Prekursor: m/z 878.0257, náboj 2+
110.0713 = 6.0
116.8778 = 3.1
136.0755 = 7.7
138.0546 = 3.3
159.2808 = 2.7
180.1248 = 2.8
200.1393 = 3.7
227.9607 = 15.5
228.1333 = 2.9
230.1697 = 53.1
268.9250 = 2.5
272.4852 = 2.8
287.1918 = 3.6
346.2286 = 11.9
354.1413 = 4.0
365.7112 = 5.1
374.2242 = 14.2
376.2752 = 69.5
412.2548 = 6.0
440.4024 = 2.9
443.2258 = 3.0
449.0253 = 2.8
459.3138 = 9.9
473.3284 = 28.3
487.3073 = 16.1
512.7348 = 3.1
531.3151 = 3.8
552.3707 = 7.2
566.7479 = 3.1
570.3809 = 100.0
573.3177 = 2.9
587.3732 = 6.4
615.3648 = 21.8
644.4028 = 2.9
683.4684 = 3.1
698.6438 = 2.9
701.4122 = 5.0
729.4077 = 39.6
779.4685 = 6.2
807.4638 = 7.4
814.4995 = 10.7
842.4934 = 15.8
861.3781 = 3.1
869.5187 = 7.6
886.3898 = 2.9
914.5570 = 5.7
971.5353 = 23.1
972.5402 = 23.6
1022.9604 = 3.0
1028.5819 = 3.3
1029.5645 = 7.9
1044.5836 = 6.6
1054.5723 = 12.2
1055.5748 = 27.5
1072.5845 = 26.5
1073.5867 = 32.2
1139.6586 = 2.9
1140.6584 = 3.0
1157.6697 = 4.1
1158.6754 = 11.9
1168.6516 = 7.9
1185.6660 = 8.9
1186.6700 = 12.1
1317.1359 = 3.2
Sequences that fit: {"(+229.16)-GSIQNIETIPPK(+229.16)": "confident, 99%"}
Modifications: a TMT 6/10/11-plex tag on the N-terminus and a TMT 6/10/11-plex tag on K12
Elemental formula: C73[13C]8H137N17[15N]2O23
Precursor error: +1.4 ppm
Share of listed intensity explained: 76%
Bond coverage: 11 of 11
Organism: Drosophila melanogaster
Residues the ladder does not order: none
Matched peaks: 570.3809 (y3) | 376.2752 (y1) | 230.1697 (intact tag) | 729.4077 (b5) | 1073.5867 (b8 isotope) | 473.3284 (y2) | 1072.5845 (b8) | 972.5402 (b7 isotope) | 971.5353 (b7) | 615.3648 (b4) | 487.3073 (b3) | 842.4934 (b6) | 374.2242 (b2) | 1054.5723 (b8-H2O) | 1186.6700 (b9 isotope) | 346.2286 (a2) | 814.4995 (a6) | 459.3138 (a3) | 1185.6660 (b9) | 869.5187 (p-NH3 2+) | 552.3707 (y3-H2O) | 1044.5836 (a8) | 587.3732 (a4) | 701.4122 (a5) | 1157.6697 (a9) | 200.1393 (internal-NI-CO) | 287.1918 (b1) | 683.4684 (y4) | 443.2258 (internal-SIQN) | 228.1333 (internal-NI)

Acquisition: Species of origin: Drosophila melanogaster. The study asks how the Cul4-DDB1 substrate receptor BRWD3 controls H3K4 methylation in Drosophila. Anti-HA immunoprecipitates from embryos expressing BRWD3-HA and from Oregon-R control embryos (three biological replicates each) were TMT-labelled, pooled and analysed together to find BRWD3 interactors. Sample details: material: embryos; time: 18-24 h after egg laying; extract: anti-HA immunoprecipitation; mixed conditions: BRWD3-HA IP and Oregon-R control IP, 3 replicates each. enzyme=trypsin. MS/MS on Orbitrap Fusion, fragmentation by HCD.